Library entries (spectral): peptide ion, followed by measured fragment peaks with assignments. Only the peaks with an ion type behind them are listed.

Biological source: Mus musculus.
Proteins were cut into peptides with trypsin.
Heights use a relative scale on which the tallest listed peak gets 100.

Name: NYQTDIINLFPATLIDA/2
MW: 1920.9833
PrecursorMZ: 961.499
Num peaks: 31
101.071 17 immonium Q
120.081 54 immonium F
136.075 30 immonium Y
205.080 14 y2
250.118 24 a2
252.134 100 internal PAT-18
270.144 54 internal PAT
278.113 11 b2
318.165 11 y3
328.222 8 internal TLI
341.217 15 internal IIN
345.139 14 internal QTD
375.202 9 internal NLF
383.229 56 internal PATL
406.172 31 b3
443.251 9 internal TDII
496.313 26 internal PATLI
507.217 10 b4
508.203 11 internal YQTD
622.245 31 b5
700.393 43 y7
717.315 10 b6-18
718.306 17 b6-17
735.330 17 b6
831.391 12 b7-17
847.452 19 y8
1058.529 19 b9-17
1075.528 30 b9
1205.587 13 b10-17
1222.595 11 b10
1223.606 16 b10+i
Probability correct: 99%

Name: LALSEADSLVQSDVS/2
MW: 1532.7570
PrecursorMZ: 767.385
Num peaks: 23
101.071 62 immonium Q
102.055 21 immonium E
157.133 36 a2
185.128 100 b2
187.107 52 y2-18
205.118 52 y2
298.212 26 b3
313.113 72 internal QSD-18
331.124 100 internal QSD
367.234 24 b4-18
401.203 23 internal ALSE
403.146 24 internal SEAD
430.193 59 internal VQSD
496.275 19 b5-18
517.224 34 y5-18
535.237 24 y5
700.352 50 b7
769.374 77 b8-18
787.381 73 b8
882.453 69 b9-18
900.463 78 b9
981.516 29 b10-18
999.535 56 b10
Probability correct: 99%

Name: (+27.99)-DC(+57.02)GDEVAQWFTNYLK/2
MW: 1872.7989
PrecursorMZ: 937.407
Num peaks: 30
101.071 14 immonium Q
120.081 82 immonium F
129.102 29 y1-18
130.086 19 y1-17
136.076 30 immonium Y
143.118 19 internal VA-28
147.113 34 y1
171.112 14 internal VA
200.103 13 internal AQ
245.076 37 internal DE
260.196 24 y2
304.059 77 b2
333.086 14 a3
361.079 27 b3
379.160 15 internal TNY
423.265 22 y3
458.098 100 b4-18
476.107 86 b4
526.231 14 internal FTNY
537.301 30 y4
587.140 62 b5-18
605.150 73 b5
638.351 50 y5
704.221 27 b6
785.417 42 y6
971.500 49 y7
1082.537 24 y8-17
1099.558 23 y8
1170.594 66 y9
1269.665 20 y10
Probability correct: 90%

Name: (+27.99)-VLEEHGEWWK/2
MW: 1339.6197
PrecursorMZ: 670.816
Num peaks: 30
102.055 25 immonium E
110.072 67 immonium H
129.102 86 y1-18
130.086 50 y1-17
147.113 74 y1
159.091 100 immonium W
213.159 14 a2
215.139 16 internal LE-28
241.154 52 b2
243.132 18 internal LE
259.092 10 internal EE
333.192 33 y2
370.197 23 b3
421.701 22 y6^2
477.214 12 y7-18^2
519.272 24 y3
550.741 11 y8^2
607.284 12 y9^2
636.296 19 b5
661.805 20 p-18^2
693.316 17 b6
705.336 55 y5
822.361 55 b7
842.392 48 y6
953.420 10 y7-18
971.434 29 y7
980.450 19 a8
1008.444 38 b8
1082.462 11 y8-18
1100.475 25 y8
Probability correct: 85%